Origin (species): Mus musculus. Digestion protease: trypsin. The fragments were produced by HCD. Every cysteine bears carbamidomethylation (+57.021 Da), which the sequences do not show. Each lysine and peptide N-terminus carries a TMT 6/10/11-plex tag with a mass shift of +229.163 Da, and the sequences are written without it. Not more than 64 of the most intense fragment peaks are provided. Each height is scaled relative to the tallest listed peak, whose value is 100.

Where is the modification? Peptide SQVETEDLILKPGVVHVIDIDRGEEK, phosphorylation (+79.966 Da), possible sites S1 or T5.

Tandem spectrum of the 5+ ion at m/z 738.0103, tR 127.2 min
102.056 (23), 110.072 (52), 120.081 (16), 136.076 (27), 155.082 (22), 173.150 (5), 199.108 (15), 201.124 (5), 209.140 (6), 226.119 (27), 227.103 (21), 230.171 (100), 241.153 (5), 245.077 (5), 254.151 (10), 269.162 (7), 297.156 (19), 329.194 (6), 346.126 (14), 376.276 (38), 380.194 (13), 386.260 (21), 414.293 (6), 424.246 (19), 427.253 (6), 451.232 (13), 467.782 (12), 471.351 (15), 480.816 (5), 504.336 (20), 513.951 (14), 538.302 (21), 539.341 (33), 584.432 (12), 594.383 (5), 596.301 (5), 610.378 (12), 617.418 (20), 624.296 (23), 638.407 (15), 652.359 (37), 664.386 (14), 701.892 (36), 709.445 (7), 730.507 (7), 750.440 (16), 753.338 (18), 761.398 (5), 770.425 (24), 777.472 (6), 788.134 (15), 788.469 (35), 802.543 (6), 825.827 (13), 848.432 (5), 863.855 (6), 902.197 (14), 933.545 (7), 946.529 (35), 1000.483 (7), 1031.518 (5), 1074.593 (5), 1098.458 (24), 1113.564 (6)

For b3 at 624.296 and b4 at 753.338, S1 gives a match and placement on T5 gives none. It is on S1, making the peptide S(ph)QVETEDLILKPGVVHVIDIDRGEEK.

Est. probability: 0.99
Identified fragments: 376.276 (y1); 424.246 (y5^2); 538.302 (y7^2); 652.359 (y9^2); 701.892 (y10^2); 770.425 (y11^2); 513.951 (y11^3); 750.440 (y16^3); 788.134 (y17^3); 825.827 (y18^3); 624.296 (b3); 753.338 (b4); 1098.458 (b7); 427.253 (b2-98); 1000.483 (b7-98); 1113.564 (b8-98); 596.301 (a3); 254.151 (internal-PGV); 346.126 (internal-TED); 584.432 (internal-ILK); 102.056 (Imm-E); 110.072 (Imm-H); 230.171 (whole tag); 788.469 (y17^3 13C)